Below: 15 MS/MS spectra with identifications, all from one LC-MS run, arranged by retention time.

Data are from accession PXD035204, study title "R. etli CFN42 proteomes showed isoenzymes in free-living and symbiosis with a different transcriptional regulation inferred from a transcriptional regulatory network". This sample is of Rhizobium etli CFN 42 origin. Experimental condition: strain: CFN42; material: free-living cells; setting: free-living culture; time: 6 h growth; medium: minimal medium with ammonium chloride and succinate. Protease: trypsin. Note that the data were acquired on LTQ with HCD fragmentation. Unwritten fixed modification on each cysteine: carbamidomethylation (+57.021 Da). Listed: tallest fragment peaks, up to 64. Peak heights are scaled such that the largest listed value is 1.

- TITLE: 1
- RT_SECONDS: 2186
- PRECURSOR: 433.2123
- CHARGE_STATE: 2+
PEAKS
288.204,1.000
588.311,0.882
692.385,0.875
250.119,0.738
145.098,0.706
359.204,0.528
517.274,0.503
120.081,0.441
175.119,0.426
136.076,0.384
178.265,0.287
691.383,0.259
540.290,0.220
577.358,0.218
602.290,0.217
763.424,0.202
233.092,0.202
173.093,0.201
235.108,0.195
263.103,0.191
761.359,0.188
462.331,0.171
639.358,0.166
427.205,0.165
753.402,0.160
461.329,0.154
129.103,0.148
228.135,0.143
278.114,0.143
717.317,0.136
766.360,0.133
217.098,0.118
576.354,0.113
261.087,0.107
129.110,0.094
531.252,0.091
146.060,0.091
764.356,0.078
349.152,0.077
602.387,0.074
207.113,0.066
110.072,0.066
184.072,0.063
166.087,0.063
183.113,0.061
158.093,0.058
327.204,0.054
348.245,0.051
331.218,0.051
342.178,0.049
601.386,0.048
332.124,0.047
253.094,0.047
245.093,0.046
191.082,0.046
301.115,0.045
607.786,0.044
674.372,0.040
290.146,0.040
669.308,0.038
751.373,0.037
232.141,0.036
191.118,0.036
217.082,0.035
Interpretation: NYAGGDIR, 99%
Interpreted peaks: 288.20 is y2, 588.31 is y6, 250.12 is a2, 517.27 is y5, 175.12 is y1, 136.08 is Y immonium, 278.11 is b2, 261.09 is b2-NH3, 349.15 is b3, 158.09 is y1-NH3, 332.12 is b3-NH3, 301.12 is int. AGGD, 751.37 is y7
Probable co-eluting peptide: LNVIHDR (2+), giving 228.14 is b2, 290.15 is y2, 327.20 is b3, 427.21 is y3, 540.29 is y4, 639.36 is y5, 753.40 is y6

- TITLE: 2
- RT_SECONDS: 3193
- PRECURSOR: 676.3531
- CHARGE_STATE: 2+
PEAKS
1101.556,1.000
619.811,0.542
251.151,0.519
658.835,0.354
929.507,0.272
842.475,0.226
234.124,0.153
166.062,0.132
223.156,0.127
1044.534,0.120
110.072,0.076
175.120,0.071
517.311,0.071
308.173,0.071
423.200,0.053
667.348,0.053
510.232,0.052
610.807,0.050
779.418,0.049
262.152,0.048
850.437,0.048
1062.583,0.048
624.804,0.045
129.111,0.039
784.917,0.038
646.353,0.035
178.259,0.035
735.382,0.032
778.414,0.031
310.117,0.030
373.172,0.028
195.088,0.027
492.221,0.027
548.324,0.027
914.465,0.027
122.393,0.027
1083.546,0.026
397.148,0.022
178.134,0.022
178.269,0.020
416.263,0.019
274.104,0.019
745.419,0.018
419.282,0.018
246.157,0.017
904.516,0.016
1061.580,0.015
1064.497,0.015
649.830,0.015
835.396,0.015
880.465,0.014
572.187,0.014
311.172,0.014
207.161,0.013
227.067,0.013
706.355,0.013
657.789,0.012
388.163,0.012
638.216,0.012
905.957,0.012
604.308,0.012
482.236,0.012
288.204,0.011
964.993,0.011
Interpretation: LHGDSPVETGALR, 99%
Interpreted peaks: 1101.56 is y11, 619.81 is y12 2+, 251.15 is b2, 929.51 is y9, 842.48 is y8, 223.16 is a2, 1044.53 is y10, 110.07 is H immonium, 175.12 is y1, 517.31 is y5, 308.17 is b3, 423.20 is b4, 667.35 is precursor-H2O 2+, 510.23 is b5, 610.81 is y12-H2O 2+, 646.35 is y6, 310.12 is int. HGD, 195.09 is int. HG, 492.22 is b5-H2O, 1083.55 is y11-H2O, 397.15 is int. HGDS, 416.26 is y4, 745.42 is y7, 1064.50 is b11, 835.40 is b8, 706.36 is b7, 482.24 is a5, 288.20 is y2

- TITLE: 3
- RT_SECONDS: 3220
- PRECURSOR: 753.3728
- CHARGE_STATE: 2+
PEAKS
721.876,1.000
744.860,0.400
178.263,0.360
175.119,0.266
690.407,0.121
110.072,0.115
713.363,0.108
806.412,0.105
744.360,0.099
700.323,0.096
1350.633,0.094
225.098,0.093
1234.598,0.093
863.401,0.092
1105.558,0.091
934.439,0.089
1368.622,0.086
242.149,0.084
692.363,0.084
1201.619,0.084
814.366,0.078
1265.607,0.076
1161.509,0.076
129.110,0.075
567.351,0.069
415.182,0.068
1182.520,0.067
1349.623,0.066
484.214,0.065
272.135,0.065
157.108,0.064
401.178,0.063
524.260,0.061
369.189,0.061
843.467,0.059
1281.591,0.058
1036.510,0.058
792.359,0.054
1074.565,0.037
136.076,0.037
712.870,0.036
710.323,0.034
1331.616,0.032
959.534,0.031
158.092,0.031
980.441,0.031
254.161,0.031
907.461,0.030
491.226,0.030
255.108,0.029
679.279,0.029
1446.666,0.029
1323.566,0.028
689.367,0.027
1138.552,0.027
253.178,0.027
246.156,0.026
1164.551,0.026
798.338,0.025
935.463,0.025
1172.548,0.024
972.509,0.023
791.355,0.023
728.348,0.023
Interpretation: RDEAVENPSYIGR, 99%
Interpreted peaks: 744.86 is precursor-NH3 2+, 175.12 is y1, 806.41 is y7, 744.36 is precursor-H2O 2+, 700.32 is b6, 1350.63 is y12 13C, 1234.60 is y11, 1105.56 is y10, 692.36 is y6, 814.37 is b7, 1161.51 is b10, 415.18 is int. DEAV, 1349.62 is y12, 272.14 is b2, 157.11 is y1-H2O, 401.18 is b3, 136.08 is Y immonium, 1331.62 is b12, 158.09 is y1-NH3, 980.44 is b9-H2O, 255.11 is b2-NH3, 935.46 is y8

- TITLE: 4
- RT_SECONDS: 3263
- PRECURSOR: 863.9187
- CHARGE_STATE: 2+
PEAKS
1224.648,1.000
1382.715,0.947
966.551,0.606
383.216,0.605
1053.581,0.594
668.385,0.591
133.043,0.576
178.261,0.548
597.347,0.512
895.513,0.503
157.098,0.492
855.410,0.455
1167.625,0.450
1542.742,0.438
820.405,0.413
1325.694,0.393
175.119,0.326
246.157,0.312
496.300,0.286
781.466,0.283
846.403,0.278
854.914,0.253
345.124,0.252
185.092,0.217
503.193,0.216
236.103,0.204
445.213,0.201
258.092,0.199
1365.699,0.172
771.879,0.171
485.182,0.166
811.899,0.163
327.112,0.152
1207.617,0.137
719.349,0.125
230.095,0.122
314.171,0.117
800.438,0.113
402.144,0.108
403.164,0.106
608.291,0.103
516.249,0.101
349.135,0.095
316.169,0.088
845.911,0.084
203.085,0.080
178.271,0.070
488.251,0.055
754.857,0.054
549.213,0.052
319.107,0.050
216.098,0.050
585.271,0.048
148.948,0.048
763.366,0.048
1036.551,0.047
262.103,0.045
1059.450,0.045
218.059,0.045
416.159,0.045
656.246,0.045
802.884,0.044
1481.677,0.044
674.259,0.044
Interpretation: SPCGTGNSANLATLHAR, 99%
Interpreted peaks: 1224.65 is y12, 1382.72 is y14, 966.55 is y9, 383.22 is y3, 1053.58 is y10, 668.39 is y6, 133.04 is C(cam) immonium, 597.35 is y5, 895.51 is y8, 157.10 is a2, 855.41 is precursor-NH3 2+, 1167.63 is y11, 1542.74 is y15, 820.41 is y16 2+, 1325.69 is y13, 175.12 is y1, 246.16 is y2, 496.30 is y4, 781.47 is y7, 854.91 is precursor-H2O 2+, 345.12 is b3, 185.09 is b2, 503.19 is b5, 258.09 is int. PC, 1365.70 is y14-NH3, 771.88 is y15 2+, 485.18 is b5-H2O, 327.11 is b3-H2O, 1207.62 is y12-NH3, 230.10 is int. PC-CO, 402.14 is b4, 319.11 is int. CGT, 216.10 is int. GTG, 763.37 is y15-NH3 2+, 1036.55 is y10-NH3, 1059.45 is b11, 218.06 is int. CG, 416.16 is int. PCGT, 656.25 is b7-H2O, 1481.68 is b15, 674.26 is b7

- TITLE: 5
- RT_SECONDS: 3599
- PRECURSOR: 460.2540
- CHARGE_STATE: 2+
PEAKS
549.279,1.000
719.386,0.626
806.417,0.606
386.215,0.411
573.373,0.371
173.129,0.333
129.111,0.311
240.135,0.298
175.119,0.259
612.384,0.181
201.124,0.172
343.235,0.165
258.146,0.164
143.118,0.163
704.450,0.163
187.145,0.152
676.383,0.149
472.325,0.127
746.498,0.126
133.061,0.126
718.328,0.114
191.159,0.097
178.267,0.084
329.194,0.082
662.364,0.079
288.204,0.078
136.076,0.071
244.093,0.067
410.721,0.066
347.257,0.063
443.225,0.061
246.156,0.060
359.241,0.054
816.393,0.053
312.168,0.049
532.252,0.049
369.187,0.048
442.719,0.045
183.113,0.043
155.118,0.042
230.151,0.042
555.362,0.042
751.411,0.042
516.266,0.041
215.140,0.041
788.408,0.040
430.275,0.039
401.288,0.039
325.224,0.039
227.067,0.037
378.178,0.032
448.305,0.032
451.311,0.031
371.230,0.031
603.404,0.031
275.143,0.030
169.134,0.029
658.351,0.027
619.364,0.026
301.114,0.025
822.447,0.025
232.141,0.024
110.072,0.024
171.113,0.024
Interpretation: LSGIYGPGR, 99%
Interpreted peaks: 549.28 is y5, 719.39 is y7, 806.42 is y8, 386.22 is y4, 173.13 is a2, 240.14 is b3-H2O, 175.12 is y1, 201.12 is b2, 343.24 is a4, 258.15 is b3, 143.12 is int. GI-CO, 329.19 is y3, 662.36 is y6, 136.08 is Y immonium, 312.17 is y3-NH3, 532.25 is y5-NH3, 369.19 is y4-NH3, 183.11 is b2-H2O, 230.15 is a3, 788.41 is y8-H2O, 371.23 is b4, 275.14 is y5 2+, 232.14 is y2, 171.11 is int. GI

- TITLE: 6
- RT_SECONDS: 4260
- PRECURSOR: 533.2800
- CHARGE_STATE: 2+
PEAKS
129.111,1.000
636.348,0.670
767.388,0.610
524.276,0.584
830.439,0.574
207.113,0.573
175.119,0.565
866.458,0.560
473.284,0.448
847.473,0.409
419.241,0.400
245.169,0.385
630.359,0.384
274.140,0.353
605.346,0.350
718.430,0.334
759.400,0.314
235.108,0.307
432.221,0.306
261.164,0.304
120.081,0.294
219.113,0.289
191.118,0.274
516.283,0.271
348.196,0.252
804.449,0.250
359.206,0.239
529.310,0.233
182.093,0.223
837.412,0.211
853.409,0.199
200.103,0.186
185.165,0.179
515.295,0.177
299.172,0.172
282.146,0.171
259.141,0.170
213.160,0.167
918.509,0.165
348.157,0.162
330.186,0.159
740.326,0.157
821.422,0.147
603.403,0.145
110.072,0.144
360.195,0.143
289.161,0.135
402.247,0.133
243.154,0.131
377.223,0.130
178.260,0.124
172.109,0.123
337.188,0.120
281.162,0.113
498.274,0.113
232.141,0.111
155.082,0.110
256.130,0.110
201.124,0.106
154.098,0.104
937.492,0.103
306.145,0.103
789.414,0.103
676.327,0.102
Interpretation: QAVMYAINR, 99%
Interpreted peaks: 636.35 is y5, 767.39 is y6, 524.28 is precursor-H2O 2+, 175.12 is y1, 866.46 is y7, 473.28 is y4, 182.09 is b2-H2O, 200.10 is b2, 299.17 is b3, 282.15 is b3-NH3, 289.16 is y2, 402.25 is y3, 172.11 is a2, 281.16 is b3-H2O, 937.49 is y8

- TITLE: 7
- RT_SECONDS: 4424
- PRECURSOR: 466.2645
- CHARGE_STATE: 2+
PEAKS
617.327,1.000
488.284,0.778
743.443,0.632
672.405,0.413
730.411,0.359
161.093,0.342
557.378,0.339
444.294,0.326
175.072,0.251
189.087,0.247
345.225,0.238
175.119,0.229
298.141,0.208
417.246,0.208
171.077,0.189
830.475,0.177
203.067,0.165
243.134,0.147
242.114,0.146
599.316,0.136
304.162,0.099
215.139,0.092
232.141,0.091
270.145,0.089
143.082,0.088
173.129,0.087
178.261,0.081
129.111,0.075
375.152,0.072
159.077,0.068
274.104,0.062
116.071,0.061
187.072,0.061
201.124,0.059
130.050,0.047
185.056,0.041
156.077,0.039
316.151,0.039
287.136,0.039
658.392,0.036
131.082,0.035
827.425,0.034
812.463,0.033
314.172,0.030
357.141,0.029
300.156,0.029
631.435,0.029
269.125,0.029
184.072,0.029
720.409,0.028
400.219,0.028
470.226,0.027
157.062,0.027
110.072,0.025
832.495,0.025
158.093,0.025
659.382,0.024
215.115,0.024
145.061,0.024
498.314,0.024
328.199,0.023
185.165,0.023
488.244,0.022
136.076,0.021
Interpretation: TSADLVLGR, 99%
Interpreted peaks: 743.44 is y7, 672.41 is y6, 161.09 is a2, 557.38 is y5, 444.29 is y4, 189.09 is b2, 345.23 is y3, 175.12 is y1, 171.08 is b2-H2O, 830.48 is y8, 242.11 is b3-H2O, 232.14 is y2, 375.15 is b4, 159.08 is int. SA, 274.10 is int. SAD, 187.07 is int. AD, 131.08 is int. SA-CO, 812.46 is y8-H2O, 357.14 is b4-H2O, 300.16 is int. ADL, 470.23 is b5-H2O, 158.09 is y1-NH3, 215.12 is y2-NH3, 328.20 is y3-NH3
Probable co-eluting peptide: DSLEALER (2+), giving 203.07 is b2, 304.16 is y2, 316.15 is b3, 417.25 is y3, 488.28 is y4, 617.33 is y5, 730.41 is y6

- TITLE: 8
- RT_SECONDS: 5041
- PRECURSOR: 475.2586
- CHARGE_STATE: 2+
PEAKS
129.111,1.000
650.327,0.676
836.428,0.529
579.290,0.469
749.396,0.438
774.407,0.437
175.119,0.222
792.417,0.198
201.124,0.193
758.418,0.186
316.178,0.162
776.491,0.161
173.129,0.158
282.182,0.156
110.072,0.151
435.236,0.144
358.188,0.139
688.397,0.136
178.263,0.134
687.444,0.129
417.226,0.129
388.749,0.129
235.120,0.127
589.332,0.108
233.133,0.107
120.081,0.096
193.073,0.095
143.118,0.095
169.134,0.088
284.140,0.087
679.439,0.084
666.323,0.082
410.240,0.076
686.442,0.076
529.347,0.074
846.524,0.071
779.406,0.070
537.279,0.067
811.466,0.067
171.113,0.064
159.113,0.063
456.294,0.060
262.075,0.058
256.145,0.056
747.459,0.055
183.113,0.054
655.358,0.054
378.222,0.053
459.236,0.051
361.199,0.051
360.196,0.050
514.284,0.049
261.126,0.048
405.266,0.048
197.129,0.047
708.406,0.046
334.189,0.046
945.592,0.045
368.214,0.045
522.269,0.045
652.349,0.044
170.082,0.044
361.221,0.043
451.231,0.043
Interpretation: ISVAGAFER, 99%
Interpreted peaks: 650.33 is y6, 836.43 is y8, 579.29 is y5, 749.40 is y7, 175.12 is y1, 201.12 is b2, 173.13 is a2, 282.18 is b3-H2O, 120.08 is F immonium, 410.24 is b5-H2O, 183.11 is b2-H2O, 522.27 is y4, 451.23 is y3

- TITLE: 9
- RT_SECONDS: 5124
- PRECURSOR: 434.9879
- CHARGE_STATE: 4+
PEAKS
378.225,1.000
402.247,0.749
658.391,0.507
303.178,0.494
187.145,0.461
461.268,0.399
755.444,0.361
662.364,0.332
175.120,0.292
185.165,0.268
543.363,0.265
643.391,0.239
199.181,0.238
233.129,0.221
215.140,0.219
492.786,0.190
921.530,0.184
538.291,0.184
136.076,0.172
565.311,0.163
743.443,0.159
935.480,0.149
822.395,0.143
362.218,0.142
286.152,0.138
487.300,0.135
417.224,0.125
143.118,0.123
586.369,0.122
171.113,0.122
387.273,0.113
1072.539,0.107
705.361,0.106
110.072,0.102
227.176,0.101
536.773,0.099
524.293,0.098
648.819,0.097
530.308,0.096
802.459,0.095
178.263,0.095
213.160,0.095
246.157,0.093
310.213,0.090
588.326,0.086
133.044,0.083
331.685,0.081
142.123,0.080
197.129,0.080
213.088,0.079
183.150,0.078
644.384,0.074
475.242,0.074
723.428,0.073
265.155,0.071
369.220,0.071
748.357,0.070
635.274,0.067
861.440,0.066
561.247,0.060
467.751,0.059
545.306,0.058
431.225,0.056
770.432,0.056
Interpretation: LTLISHHLCPYVQR, 99%
Interpreted peaks: 402.25 is y3, 303.18 is y2, 187.15 is a2, 662.36 is y5, 175.12 is y1, 215.14 is b2, 538.29 is b9 2+, 136.08 is Y immonium, 565.31 is y4, 935.48 is y7, 822.40 is y6, 286.15 is y2-NH3, 1072.54 is y8, 705.36 is y11 2+, 110.07 is H immonium, 536.77 is y8 2+, 648.82 is y10 2+, 802.46 is b7, 310.21 is b3-H2O, 133.04 is C(cam) immonium, 331.69 is y5 2+, 197.13 is b2-H2O, 475.24 is int. ISHH

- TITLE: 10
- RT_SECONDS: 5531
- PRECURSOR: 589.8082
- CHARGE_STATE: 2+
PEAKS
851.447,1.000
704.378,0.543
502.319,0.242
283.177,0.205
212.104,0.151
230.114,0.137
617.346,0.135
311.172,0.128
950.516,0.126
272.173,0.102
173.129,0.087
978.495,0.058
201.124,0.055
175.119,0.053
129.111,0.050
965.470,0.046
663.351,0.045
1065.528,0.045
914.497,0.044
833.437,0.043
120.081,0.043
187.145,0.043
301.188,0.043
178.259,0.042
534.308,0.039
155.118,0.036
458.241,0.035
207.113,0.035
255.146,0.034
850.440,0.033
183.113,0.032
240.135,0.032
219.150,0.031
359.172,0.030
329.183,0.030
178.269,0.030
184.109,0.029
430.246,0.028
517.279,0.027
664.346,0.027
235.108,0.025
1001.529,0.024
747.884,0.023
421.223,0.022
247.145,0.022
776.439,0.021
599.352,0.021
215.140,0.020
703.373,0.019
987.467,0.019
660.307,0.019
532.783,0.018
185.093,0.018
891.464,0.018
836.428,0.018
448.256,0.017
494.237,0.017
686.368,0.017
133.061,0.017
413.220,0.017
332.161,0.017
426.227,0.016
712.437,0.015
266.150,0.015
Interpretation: LSSDLEIVM[Oxidation]R, 90%
Interpreted peaks: 173.13 is a2, 978.50 is y8, 201.12 is b2, 175.12 is y1, 663.35 is y5, 1065.53 is y9, 914.50 is y8-CH4SO, 534.31 is y4, 183.11 is b2-H2O, 517.28 is y4-NH3, 1001.53 is y9-CH4SO, 421.22 is y3, 776.44 is y6, 599.35 is y5-CH4SO, 891.46 is y7, 712.44 is y6-CH4SO

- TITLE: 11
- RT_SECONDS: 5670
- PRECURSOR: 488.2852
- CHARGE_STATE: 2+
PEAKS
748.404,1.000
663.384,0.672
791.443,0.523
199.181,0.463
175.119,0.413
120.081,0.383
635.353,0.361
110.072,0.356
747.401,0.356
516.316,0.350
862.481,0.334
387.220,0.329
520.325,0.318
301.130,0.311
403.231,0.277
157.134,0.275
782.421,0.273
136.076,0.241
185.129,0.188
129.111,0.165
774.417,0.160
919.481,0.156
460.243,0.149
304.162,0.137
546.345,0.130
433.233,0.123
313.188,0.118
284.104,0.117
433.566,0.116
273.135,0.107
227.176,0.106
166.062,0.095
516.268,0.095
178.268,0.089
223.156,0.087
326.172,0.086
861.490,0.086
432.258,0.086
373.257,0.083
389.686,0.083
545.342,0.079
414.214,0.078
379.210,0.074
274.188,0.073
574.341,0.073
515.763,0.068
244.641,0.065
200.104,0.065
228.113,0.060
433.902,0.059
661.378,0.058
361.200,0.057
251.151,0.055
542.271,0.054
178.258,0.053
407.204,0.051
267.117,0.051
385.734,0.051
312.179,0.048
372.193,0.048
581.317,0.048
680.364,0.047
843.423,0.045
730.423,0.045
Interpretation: LAQFLVER, 99%
Interpreted peaks: 663.38 is y5, 791.44 is y6, 175.12 is y1, 120.08 is F immonium, 516.32 is y4, 862.48 is y7, 387.22 is y6-H2O 2+, 403.23 is y3, 157.13 is a2, 185.13 is b2, 774.42 is y6-NH3, 304.16 is y2, 313.19 is b3
Probable co-eluting peptide: YHIQHFDFVVR (3+), giving 274.19 is y2, 301.13 is b2, 373.26 is y3, 414.21 is b3, 520.33 is y4, 542.27 is b4, 635.35 is y5, 782.42 is y6, 919.48 is y7

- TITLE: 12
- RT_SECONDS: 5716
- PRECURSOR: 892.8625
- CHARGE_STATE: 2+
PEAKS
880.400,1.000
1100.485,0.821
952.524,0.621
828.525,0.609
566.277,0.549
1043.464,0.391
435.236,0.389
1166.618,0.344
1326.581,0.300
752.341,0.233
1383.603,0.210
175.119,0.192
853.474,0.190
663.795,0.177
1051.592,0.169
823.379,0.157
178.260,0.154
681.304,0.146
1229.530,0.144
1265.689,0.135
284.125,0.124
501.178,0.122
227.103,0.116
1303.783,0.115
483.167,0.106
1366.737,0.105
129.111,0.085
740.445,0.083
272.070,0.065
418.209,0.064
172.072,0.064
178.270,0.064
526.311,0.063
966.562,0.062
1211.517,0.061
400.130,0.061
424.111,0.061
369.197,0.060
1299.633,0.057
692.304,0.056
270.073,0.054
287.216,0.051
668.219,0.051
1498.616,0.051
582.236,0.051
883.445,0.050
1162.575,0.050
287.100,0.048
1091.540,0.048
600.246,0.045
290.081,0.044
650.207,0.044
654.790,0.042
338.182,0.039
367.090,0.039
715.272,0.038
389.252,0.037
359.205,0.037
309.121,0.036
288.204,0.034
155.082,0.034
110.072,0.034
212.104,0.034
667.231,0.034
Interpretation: GNDDGPEGYGAADMPYR, 99%
Interpreted peaks: 880.40 is y8, 1100.49 is y10, 566.28 is y4, 1043.46 is y9, 435.24 is y3, 1326.58 is y12, 752.34 is y6, 1383.60 is y13, 175.12 is y1, 663.80 is y12 2+, 823.38 is y7, 681.30 is y5, 1229.53 is y11, 284.13 is int. GPE, 227.10 is int. PE, 418.21 is y3-NH3, 172.07 is b2, 1211.52 is y11-H2O, 692.30 is y13 2+, 270.07 is b3-NH3, 668.22 is b7-NH3, 287.10 is b3, 654.79 is y12-H2O 2+, 338.18 is y2, 155.08 is int. GP, 667.23 is b7-H2O
Probable co-eluting peptide: ECQTVDVPDTIHTLR (2+), giving 288.20 is y2, 290.08 is b2, 389.25 is y3, 526.31 is y4, 740.45 is y6, 952.52 is y8, 1051.59 is y9, 1166.62 is y10, 1265.69 is y11, 1366.74 is y12

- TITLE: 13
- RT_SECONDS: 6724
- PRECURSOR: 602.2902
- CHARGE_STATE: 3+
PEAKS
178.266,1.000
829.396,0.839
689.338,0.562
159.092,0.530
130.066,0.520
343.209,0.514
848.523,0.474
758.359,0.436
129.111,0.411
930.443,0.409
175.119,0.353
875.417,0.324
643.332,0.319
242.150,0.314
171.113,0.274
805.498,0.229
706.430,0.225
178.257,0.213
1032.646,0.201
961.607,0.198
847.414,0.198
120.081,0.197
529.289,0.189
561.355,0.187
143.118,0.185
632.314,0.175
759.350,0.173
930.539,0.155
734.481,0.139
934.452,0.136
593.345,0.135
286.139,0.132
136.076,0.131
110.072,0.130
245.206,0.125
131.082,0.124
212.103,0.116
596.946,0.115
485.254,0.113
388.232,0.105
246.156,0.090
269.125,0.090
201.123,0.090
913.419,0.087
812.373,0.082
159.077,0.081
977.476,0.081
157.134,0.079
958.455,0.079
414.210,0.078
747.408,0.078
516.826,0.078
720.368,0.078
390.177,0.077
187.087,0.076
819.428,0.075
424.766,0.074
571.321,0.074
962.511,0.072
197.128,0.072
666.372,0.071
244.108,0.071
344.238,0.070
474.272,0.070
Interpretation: RQEAFGWTADNWPAR, 99%
Interpreted peaks: 829.40 is y7, 689.34 is b6, 159.09 is W immonium, 343.21 is y3, 758.36 is y6, 930.44 is y8, 175.12 is y1, 875.42 is b7, 643.33 is y5, 120.08 is F immonium, 529.29 is y4, 632.31 is b5, 246.16 is y2, 913.42 is y8-NH3, 812.37 is y7-NH3, 958.46 is b8-H2O, 414.21 is b3, 244.11 is int. GW

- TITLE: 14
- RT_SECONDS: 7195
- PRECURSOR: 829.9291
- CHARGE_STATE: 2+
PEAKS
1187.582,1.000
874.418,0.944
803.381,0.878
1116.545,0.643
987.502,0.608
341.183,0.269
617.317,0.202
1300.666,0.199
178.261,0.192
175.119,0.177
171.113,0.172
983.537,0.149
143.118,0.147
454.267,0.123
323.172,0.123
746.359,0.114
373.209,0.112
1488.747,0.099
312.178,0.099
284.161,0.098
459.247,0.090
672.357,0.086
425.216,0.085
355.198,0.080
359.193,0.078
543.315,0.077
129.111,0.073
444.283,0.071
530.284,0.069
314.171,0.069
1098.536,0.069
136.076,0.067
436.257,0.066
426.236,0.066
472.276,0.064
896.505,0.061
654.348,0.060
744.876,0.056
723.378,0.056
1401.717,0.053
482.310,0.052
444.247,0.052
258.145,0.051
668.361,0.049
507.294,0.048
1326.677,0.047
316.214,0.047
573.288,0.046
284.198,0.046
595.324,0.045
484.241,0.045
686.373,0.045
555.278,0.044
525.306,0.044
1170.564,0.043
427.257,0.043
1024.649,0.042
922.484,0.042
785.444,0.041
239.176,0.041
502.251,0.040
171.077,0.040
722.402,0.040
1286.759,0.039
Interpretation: AVSTLAELAGESAFHR, 99%
Interpreted peaks: 1187.58 is y11, 874.42 is y8, 803.38 is y7, 1116.55 is y10, 987.50 is y9, 341.18 is b4-H2O, 617.32 is y5, 1300.67 is y12, 175.12 is y1, 171.11 is b2, 143.12 is a2, 454.27 is b5-H2O, 746.36 is y6, 373.21 is int. STLA, 1488.75 is y14, 312.18 is y2, 459.25 is y3, 672.36 is b7, 359.19 is b4, 543.32 is b6, 444.28 is a5, 530.28 is y4, 314.17 is int. LAE, 1098.54 is y10-H2O, 472.28 is b5, 654.35 is b7-H2O, 744.88 is y14 2+, 1401.72 is y13, 258.15 is b3, 525.31 is b6-H2O, 1170.56 is y11-NH3, 427.26 is int. LAEL, 785.44 is b8

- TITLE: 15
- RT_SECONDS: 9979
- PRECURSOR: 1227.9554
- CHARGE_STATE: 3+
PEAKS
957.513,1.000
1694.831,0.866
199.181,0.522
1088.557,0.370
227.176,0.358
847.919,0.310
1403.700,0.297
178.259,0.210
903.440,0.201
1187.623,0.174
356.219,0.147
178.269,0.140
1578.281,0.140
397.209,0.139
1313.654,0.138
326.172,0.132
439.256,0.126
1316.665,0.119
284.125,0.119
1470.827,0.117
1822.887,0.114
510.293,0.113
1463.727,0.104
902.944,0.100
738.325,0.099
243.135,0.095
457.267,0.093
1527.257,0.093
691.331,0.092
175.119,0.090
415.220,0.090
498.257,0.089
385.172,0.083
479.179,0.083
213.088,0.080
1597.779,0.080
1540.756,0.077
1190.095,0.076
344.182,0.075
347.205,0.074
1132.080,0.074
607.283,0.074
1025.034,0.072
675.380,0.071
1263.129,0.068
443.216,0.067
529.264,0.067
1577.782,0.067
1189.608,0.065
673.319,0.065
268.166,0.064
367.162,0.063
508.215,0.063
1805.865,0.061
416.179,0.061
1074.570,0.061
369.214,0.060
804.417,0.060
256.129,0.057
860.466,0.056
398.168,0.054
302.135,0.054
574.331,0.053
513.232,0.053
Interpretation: IIETATGADALTFDDVLLQPGHSEVMPGQTNIATR, 99%
Interpreted peaks: 957.51 is y9, 1694.83 is y16, 199.18 is a2, 1088.56 is y10, 227.18 is b2, 847.92 is y16 2+, 1403.70 is y13, 903.44 is y17-NH3 2+, 1187.62 is y11, 356.22 is b3, 1578.28 is y30 2+ 13C, 1313.65 is y24 2+, 326.17 is int. IET-H2O, 439.26 is b4-H2O, 1316.67 is y12, 284.13 is int. ETA-H2O, 1822.89 is y17, 510.29 is b5-H2O, 902.94 is y17-H2O 2+, 243.14 is int. IE, 457.27 is b4, 1527.26 is y29 2+, 175.12 is y1, 415.22 is int. IETA, 479.18 is int. TFDD, 1597.78 is y15, 1540.76 is y14, 344.18 is int. IET, 347.21 is y3, 1132.08 is y21 2+, 607.28 is int. PGHSEV, 1025.03 is y19 2+, 675.38 is y6, 1263.13 is y23 2+, 443.22 is int. DDVL, 1577.78 is y30 2+, 508.22 is int. PGHSE, 1805.87 is y17-NH3, 1074.57 is y20 2+, 860.47 is y8, 302.14 is int. ETA, 574.33 is y5